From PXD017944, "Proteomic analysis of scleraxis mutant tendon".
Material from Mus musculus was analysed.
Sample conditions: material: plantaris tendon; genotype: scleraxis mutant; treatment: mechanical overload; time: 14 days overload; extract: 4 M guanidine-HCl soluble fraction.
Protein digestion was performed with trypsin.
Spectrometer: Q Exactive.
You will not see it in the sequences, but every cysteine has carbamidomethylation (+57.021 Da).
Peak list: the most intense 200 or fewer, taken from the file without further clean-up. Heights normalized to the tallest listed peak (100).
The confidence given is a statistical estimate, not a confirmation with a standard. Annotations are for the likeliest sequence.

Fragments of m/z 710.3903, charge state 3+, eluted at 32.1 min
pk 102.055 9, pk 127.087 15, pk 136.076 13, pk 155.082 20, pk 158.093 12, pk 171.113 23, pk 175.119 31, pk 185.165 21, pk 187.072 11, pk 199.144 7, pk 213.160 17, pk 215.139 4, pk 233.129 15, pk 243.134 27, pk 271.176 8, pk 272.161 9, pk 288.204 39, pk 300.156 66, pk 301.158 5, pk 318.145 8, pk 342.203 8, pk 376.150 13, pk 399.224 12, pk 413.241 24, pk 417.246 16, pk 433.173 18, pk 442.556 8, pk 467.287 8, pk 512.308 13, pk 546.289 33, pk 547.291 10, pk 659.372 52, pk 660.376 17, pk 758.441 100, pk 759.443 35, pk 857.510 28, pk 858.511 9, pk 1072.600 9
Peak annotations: 102.055 imm. E, 127.087 internal GP-CO, 136.076 imm. Y, 155.082 internal GP, 158.093 y1-NH3, 171.113 b2, 175.119 y1, 185.165 internal LV-CO, 187.072 internal GE, 199.144 internal VV, 213.160 internal LV, 215.139 internal EL-CO, 243.134 internal EL, 271.176 y2-NH3, 272.161 a3, 288.204 y2, 300.156 b3, 301.158 b3 M+1, 318.145 internal GPY, 342.203 internal ELV, 376.150 internal PYD, 399.224 internal GELV, 413.241 b4, 417.246 y3, 433.173 internal GPYD, 512.308 b5, 546.289 y4, 547.291 y4 M+1, 659.372 y5, 660.376 y5 M+1, 758.441 y6, 759.443 y6 M+1, 857.510 y7, 858.511 y7 M+1, 1072.600 y9
Match: LGELVLGPYDNTVVLEELR
Conf.: high, 99%
Molecular formula: C96H157N23O31 | Explained intensity: 96% | Bonds covered: 12 of 18 | Source protein: Collagen alpha-1(XII) chain (Col12a1, Q60847) | Measured neutral mass: 2128.149 Da